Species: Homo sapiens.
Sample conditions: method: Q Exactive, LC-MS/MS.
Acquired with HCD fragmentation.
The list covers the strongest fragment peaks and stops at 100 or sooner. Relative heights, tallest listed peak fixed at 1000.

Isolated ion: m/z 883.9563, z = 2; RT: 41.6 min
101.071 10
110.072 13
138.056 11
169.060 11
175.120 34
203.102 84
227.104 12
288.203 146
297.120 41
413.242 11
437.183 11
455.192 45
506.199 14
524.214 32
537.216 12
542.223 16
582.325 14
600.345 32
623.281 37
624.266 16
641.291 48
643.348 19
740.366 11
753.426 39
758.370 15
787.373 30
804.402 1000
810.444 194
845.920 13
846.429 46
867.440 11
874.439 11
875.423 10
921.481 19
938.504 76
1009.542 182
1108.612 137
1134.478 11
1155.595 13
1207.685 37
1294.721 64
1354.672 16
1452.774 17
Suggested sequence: EGQGTSVVAQGPSRPLPS - near certain
PTMs: none; Elemental formula: C74H123N23O27; Backbone bonds with an ion: 10 of 17; Protein match: Sarcosine dehydrogenase, mitochondrial (SARDH, Q9UL12); Position in protein: 48-65; Neutral mass: 1765.898 Da
Peaks accounted for:
- imm(Q), 101.071
- b2-H2O, 169.060
- y2, 203.102
- b3-H2O, 297.120
- y4, 413.242
- b5-H2O, 455.192
- b6-H2O, 542.223
- b7-H2O, 641.291
- b8-H2O, 740.366
- y7, 753.426
- b8, 758.370
- y8, 810.444
- y9-NH3, 921.481
- y9, 938.504
- y10, 1009.542
- y11, 1108.612
- y12, 1207.685
- y13, 1294.721
- b14, 1354.672
- y15, 1452.774